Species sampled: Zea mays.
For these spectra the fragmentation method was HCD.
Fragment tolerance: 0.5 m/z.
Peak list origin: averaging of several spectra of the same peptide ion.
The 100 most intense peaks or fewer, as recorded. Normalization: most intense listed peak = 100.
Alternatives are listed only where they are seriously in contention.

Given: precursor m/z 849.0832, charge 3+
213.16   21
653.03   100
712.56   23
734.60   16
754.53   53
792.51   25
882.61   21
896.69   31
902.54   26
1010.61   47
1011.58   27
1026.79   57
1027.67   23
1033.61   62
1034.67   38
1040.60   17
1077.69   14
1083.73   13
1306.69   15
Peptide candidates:
1) RGNPLSEQGVHEFQTEIEM[+15.9949]LSK	0.60
Annotated peaks: 213.16 = b4^2; 653.03 = b12^2; 754.53 = y12^2 or b7; 882.61 = b8; 896.69 = y15^2; 1010.61 = a10; 1026.79 = b18^2; 1077.69 = y9-NH3